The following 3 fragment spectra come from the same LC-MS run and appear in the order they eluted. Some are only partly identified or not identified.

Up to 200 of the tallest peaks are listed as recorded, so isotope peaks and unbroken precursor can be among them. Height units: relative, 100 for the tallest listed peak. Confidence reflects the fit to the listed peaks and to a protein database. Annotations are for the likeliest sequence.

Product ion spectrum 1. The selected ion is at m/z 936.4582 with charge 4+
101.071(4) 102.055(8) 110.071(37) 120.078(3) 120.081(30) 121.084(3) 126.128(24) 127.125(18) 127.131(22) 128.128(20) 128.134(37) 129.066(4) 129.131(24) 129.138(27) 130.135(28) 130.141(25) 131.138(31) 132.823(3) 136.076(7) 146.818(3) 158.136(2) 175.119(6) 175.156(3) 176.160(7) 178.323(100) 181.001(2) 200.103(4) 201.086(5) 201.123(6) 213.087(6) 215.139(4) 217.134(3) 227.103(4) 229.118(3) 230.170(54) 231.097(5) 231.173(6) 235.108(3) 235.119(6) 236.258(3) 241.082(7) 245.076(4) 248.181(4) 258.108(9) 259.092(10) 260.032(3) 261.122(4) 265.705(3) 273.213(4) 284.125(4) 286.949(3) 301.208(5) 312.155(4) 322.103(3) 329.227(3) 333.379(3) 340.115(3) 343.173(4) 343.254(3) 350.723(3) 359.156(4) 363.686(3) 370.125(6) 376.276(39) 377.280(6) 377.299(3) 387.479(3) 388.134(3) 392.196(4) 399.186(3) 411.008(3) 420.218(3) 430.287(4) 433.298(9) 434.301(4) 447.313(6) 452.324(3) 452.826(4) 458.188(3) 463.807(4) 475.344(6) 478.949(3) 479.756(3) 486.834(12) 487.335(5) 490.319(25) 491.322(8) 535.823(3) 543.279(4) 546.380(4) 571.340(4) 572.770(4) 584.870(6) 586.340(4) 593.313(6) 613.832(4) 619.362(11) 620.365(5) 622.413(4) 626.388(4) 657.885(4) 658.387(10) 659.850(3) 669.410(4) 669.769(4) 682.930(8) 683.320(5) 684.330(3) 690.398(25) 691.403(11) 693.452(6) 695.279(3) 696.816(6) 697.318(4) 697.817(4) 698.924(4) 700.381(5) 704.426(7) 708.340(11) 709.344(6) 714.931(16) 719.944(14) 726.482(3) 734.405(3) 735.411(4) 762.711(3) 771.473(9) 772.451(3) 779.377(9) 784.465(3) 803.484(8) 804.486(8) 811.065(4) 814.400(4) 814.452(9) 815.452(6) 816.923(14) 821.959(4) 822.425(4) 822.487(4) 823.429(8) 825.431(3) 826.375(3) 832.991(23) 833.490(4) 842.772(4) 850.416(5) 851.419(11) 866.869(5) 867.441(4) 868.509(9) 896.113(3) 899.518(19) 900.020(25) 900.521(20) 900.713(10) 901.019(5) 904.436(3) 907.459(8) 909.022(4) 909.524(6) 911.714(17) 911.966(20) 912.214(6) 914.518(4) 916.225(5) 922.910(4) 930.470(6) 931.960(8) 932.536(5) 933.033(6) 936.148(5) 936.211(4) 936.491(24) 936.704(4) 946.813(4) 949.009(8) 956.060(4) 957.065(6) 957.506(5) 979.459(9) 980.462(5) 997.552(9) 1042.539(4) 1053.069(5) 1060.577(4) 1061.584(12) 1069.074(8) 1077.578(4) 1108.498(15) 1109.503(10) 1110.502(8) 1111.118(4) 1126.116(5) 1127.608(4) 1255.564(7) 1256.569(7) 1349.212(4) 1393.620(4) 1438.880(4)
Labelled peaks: 230.170 tag ion, 376.276 y1, 110.071 immonium H, 128.134 reporter ion, 131.138 reporter ion, 120.081 immonium F, 130.135 reporter ion, 129.138 reporter ion, 900.020 y12-98^2 M+1, 130.141 reporter ion, 129.131 reporter ion, 126.128 reporter ion, 127.131 reporter ion, 900.521 y12-98^2 M+2, 128.128 reporter ion, 899.518 y12-98^2, 127.125 reporter ion, 1108.498 b8, 486.834 y5-98^2, 851.419 b6 M+1, 708.340 b4, 1109.503 b8 M+1, 779.377 b5, 979.459 b7, 258.108 int. DAA, 1110.502 b8 M+2, 102.055 immonium E, 136.076 immonium Y, 1255.564 b9, 1256.569 b9 M+1, 377.280 y1 M+1, 231.173 tag ion M+1, 696.816 b10^2, 447.313 y2, 593.313 b3, 709.344 b4 M+1, 850.416 b6, 901.019 y12-98^2 M+3, 487.335 y5-98^2 M+1, 980.462 b7 M+1, 301.208 b1, 697.318 b10^2 M+1, 452.826 y4^2 M+1, 546.380 y3, 273.213 a1, 430.287 y2-17, 956.060 y13-98^2, 697.817 b10^2 M+2, 1077.578 y14-98^2, 392.196 int. PFF, 452.324 y4^2, 535.823 y5^2, 121.084 immonium F M+1
Best hit: [TMT6plex]-AYEDAAEEFHPY[Phospho]IPFFATFDS[Phospho]K[TMT6plex]VAK[TMT6plex] selected as M+2 [0.95]
Protein's organism: Mus musculus
Order not shown by the fragments: Y2-E3, P11-D20

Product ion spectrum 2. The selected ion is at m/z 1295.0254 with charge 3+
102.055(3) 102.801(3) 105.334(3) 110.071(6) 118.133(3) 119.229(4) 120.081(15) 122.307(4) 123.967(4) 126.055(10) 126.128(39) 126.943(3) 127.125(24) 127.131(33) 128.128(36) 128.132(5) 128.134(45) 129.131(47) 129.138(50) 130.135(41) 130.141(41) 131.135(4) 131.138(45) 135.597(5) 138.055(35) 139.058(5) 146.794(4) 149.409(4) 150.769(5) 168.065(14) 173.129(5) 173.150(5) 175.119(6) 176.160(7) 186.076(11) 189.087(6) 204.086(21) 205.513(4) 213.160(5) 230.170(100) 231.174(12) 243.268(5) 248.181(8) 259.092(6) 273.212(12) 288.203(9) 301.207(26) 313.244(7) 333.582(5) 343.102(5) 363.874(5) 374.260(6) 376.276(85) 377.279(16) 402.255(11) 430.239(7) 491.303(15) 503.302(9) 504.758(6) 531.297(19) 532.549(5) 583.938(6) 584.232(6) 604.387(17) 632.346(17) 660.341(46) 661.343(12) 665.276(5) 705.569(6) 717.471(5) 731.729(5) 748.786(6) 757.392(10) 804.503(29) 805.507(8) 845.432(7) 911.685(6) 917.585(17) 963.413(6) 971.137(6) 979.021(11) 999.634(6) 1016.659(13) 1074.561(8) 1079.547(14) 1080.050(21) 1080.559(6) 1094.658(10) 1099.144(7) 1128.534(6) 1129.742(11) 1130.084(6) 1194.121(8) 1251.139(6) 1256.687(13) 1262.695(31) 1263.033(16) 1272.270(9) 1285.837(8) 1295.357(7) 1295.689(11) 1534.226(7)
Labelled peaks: 230.170 tag ion, 376.276 y1, 129.138 reporter ion, 129.131 reporter ion, 660.341 b4, 128.134 reporter ion, 131.138 reporter ion, 130.135 reporter ion, 130.141 reporter ion, 126.128 reporter ion, 128.128 reporter ion, 127.131 reporter ion, 804.503 y5, 301.207 b1, 127.125 reporter ion, 1080.050 b17-98^2 M+1, 531.297 b3, 917.585 y6, 632.346 a4, 604.387 y3, 377.279 y1 M+1, 491.303 y2, 1079.547 b17-98^2, 1016.659 y7, 231.174 tag ion M+1, 273.212 a1, 661.343 b4 M+1, 1129.742 y8, 402.255 b2, 757.392 b5, 503.302 a3, 805.507 y5 M+1, 1285.837 y10, 1128.534 b17^2, 1080.559 b17-98^2 M+2, 999.634 y7-17, 259.092 int. EE, 374.260 a2, 717.471 y4, 213.160 int. VL, 128.132 reporter ion, 131.135 reporter ion, 102.055 immonium E
Best hit: [TMT6plex]-ATEEPS[Phospho]GTGSDELIK[TMT6plex]SDQVNGVLVLSLLDK[TMT6plex] selected as M+1 [0.35]; [TMT6plex]-ATEEPS[Phospho]GTGSDELIK[TMT6plex]SDQVN[Deamidated]GVLVLSLLDK[TMT6plex] [0.30]; [TMT6plex]-ATEEPSGT[Phospho]GSDELIK[TMT6plex]SDQVNGVLVLSLLDK[TMT6plex] selected as M+1 [0.15]; [TMT6plex]-ATEEPSGTGS[Phospho]DELIK[TMT6plex]SDQVNGVLVLSLLDK[TMT6plex] selected as M+1 [0.10]
Protein's organism: Mus musculus

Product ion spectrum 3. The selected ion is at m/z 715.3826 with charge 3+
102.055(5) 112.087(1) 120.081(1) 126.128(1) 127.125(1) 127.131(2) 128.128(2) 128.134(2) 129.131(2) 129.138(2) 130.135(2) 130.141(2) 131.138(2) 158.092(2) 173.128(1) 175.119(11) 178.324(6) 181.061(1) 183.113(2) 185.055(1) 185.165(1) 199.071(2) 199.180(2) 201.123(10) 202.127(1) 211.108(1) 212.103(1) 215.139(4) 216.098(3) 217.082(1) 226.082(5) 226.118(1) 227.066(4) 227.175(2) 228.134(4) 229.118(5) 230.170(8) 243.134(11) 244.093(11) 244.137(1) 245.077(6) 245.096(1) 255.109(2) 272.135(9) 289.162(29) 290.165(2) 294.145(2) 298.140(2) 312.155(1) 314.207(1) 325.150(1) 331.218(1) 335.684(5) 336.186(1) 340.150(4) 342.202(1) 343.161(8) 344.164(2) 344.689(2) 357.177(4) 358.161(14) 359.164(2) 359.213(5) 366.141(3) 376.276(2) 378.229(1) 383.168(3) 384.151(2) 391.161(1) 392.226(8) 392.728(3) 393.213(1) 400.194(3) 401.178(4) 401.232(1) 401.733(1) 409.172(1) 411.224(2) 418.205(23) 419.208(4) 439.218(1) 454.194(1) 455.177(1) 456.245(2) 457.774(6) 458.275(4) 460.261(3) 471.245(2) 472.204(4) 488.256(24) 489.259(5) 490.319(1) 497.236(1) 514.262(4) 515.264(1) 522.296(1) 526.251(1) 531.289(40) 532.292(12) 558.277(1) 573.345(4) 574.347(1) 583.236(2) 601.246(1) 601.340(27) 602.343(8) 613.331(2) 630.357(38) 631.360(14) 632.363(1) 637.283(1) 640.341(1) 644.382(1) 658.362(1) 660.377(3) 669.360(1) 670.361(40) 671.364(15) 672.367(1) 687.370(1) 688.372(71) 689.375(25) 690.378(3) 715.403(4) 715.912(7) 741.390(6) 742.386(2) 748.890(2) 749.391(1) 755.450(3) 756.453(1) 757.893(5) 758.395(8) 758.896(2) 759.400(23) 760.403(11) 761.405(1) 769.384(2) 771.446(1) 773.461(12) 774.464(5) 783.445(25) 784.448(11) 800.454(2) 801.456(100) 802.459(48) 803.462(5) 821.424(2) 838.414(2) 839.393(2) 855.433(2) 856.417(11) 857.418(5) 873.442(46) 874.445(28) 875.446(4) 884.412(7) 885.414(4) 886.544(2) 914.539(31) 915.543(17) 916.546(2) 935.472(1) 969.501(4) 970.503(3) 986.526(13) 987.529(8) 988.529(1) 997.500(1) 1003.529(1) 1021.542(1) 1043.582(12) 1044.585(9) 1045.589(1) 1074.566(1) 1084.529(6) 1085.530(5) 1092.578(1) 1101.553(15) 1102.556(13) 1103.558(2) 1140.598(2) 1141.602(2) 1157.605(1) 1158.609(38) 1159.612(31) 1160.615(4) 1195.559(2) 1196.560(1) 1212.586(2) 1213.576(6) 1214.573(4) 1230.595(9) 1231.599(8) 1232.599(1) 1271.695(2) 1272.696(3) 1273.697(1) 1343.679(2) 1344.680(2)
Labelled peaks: 801.456 b5, 688.372 b4, 802.459 b5 M+1, 873.442 y7, 670.361 b4-18, 531.289 y4, 630.357 y5, 1158.609 b8, 914.539 b6, 1159.612 b8 M+1, 289.162 y2, 874.445 y7 M+1, 601.340 b3, 783.445 b5-18, 689.375 b4 M+1, 488.256 b2, 418.205 y3, 759.400 y6, 915.543 b6 M+1, 1101.553 y9, 671.364 b4-18 M+1, 358.161 int. LED, 631.360 y5 M+1, 1102.556 y9 M+1, 986.526 y8, 1043.582 b7, 532.292 y4 M+1, 773.461 a5, 175.119 y1, 784.448 b5-18 M+1, 856.417 y7-17, 244.093 int. NQ[Deamidated], 760.403 y6 M+1, 243.134 int. EI, 201.123 int. IS, 272.135 y2-17, 1230.595 y10, 1044.585 b7 M+1, 987.529 y8 M+1, 1231.599 y10 M+1, 602.343 b3 M+1, 343.161 int. DLN, 230.170 tag ion, 1084.529 y9-17, 1213.576 y10-17, 741.390 y6-18, 245.077 int. ED, 359.213 b1, 857.418 y7-17 M+1, 489.259 b2 M+1, 774.464 a5 M+1, 229.118 int. DL, 1085.530 y9-17 M+1, 803.462 b5 M+2, 102.055 immonium E, 227.066 int. ED-18, 1160.615 b8 M+2, 419.208 y3 M+1, 514.262 y4-17, 215.139 int. EI-28, 1214.573 y10-17 M+1, 573.345 a3, 472.204 int. EDLN, 969.501 y8-17, 875.446 y7 M+2, 401.178 y3-17, 340.150 int. LED-18, 357.177 int. LNQ[Deamidated], 228.134 int. LN, 1272.696 b9 M+1, 970.503 y8-17 M+1, 400.194 y3-18, 660.377 a4, 690.378 b4 M+2, 216.098 int. NQ[Deamidated]-28, 460.261 a2, 199.180 int. LL-28, 471.245 int. LLED, 916.546 b6 M+2, 1140.598 b8-18, 158.092 y1-17, 227.175 int. LL, 886.544 a6, 290.165 y2 M+1, 855.433 y7-18, 129.138 reporter ion, 1344.680 y11 M+1, 1271.695 b9, 129.131 reporter ion, 742.386 y6-18 M+1, 130.141 reporter ion, 128.134 reporter ion, 128.128 reporter ion, 359.164 int. LED M+1, 127.131 reporter ion, 130.135 reporter ion, 183.113 int. IS-18, 456.245 int. LNQ[Deamidated]V, 1212.586 y10-18, 1343.679 y11, 131.138 reporter ion, 1141.602 b8-18 M+1, 613.331 y5-17, 344.164 int. DLN M+1, 1103.558 y9 M+2, 672.367 b4-18 M+2, 632.363 y5 M+2, 1045.589 b7 M+2, 988.529 y8 M+2, 126.128 reporter ion, 331.218 a1, 173.128 int. IS-28, 1232.599 y10 M+2, 127.125 reporter ion, 761.405 y6 M+2, 342.202 int. Q[Deamidated]VI, 1273.697 b9 M+2, 112.087 immonium R-17, 515.264 y4-17 M+1, 574.347 a3 M+1, 244.137 int. EI M+1, 202.127 int. IS M+1, 245.096 int. NQ[Deamidated] M+1, 217.082 int. ED-28, 314.207 int. ISL
Best hit: [TMT6plex]-EEISLLEDLNQ[Deamidated]VIENR [0.99]
Precursor mass error: +2.3 ppm
Protein's organism: Mus musculus
Order not shown by the fragments: none

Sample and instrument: Sample source (organism): Mus musculus. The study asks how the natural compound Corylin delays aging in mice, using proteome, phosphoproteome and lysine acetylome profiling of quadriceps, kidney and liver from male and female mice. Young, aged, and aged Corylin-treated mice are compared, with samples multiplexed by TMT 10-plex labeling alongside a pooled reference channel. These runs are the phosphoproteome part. Conditions of this sample: strain: C57BL/6J; material: quadriceps muscle; extract: TiO2 phosphopeptide enrichment (acetyl-lysine flow-through); sex: male; mixed groups: young, aged, aged + Corylin, pooled reference. Digestion was done with trypsin. MS instrument: Orbitrap Fusion Lumos.